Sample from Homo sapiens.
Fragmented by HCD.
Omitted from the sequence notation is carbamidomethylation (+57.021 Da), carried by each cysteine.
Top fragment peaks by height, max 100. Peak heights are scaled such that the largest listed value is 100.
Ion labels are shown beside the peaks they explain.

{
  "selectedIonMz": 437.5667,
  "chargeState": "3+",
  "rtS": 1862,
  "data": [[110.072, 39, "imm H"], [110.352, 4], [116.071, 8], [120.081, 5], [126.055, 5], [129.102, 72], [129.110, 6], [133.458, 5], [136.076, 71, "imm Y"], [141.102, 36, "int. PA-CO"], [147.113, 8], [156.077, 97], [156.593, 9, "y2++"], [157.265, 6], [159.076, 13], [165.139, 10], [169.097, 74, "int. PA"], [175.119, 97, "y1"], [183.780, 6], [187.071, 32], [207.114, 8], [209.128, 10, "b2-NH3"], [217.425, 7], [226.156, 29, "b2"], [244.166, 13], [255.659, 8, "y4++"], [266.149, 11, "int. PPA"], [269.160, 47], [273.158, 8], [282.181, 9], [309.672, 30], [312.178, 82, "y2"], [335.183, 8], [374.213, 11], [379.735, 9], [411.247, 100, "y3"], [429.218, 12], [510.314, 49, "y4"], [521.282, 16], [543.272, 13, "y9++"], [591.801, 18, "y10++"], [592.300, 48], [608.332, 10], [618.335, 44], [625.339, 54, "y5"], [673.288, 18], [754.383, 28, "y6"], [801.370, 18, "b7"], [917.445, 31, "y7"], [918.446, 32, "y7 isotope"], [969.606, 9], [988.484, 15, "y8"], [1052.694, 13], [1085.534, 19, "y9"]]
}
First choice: KPPAYEDVVHR (99%)
Elemental formula: C59H91N17O17
Calculated mass: 1309.6779 Da
Precursor mass error: +0.3 ppm
Share of listed intensity explained: 58%
Bonds covered: 10 of 10
Source protein: WW domain-binding protein 1 (WBP1, Q96G27)
Species: Homo sapiens
Neutral mass: 1309.678 Da
Order not fixed by the main ion series: none